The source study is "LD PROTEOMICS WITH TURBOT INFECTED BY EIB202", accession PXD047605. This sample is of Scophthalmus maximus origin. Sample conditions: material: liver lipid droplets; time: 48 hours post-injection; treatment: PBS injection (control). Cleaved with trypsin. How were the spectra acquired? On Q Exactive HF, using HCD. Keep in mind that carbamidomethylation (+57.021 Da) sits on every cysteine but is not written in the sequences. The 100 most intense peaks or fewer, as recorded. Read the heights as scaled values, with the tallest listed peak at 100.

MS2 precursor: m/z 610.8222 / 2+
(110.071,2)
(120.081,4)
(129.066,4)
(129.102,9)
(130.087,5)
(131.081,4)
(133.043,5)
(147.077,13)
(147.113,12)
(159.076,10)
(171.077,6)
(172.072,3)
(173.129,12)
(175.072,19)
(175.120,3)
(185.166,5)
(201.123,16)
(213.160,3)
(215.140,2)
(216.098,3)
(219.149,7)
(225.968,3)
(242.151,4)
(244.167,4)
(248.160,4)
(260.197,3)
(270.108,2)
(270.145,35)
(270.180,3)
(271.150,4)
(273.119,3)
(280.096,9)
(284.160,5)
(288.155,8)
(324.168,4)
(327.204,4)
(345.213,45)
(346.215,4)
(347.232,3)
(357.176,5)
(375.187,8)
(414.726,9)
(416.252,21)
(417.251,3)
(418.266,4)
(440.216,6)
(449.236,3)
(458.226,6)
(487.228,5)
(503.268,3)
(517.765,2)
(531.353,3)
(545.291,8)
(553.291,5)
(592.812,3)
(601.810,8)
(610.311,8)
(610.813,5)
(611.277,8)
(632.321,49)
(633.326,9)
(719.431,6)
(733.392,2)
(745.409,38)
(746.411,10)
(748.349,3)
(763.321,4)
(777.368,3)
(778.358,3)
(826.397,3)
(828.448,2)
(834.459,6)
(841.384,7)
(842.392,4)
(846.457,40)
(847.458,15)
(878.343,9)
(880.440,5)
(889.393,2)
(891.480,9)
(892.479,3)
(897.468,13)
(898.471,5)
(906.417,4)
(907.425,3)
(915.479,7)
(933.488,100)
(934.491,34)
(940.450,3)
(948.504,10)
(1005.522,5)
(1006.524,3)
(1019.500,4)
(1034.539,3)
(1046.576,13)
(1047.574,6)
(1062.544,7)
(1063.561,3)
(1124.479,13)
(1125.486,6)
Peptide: SSISTLSEAPTK (0.99)
Modified residues: none | Elemental formula: C51H89N13O21 | Monoisotopic mass: 1219.6296 Da | Precursor mass error: +0.2 ppm | Share of listed intensity explained: 64% | Backbone bonds with an ion: 10 of 11 | Protein: MICOS complex subunit MIC13 (micos13, A0A2U9C4U3) | Observed mass: 1219.630 Da
Fragment assignments: 147.113 y1; 248.160 y2; 345.213 y3; 416.252 y4; 545.291 y5; 632.321 y6; 745.409 y7; 846.457 y8; 933.488 y9; 1046.576 y10; 175.072 b2; 288.155 b3; 375.187 b4; 129.102 y1-H2O; 130.087 y1-NH3; 327.204 y3-H2O; 828.448 y8-H2O; 414.726 y8-H2O++; 915.479 y9-H2O; 270.145 b3-H2O; 357.176 b4-H2O; 458.226 b5-H2O; 147.077 a2; 173.129 int(SI-CO); 201.123 int(SI); 215.140 int(TL); 271.150 b3-H2O iso1; 346.215 y3 iso1; 417.251 y4 iso1; 633.326 y6 iso1; 746.411 y7 iso1; 847.458 y8 iso1; 934.491 y9 iso1; 1047.574 y10 iso1
Probable second peptide in the scan: TGGGGGDSTLASLK (2+, m/z 610.81): 159.076 b2; 216.098 b3; 260.197 y2; 273.119 b4; 347.232 y3; 418.266 y4; 531.353 y5; 719.431 y7; 834.459 y8; 891.480 y9; 948.504 y10; 1005.522 y11; 1062.544 y12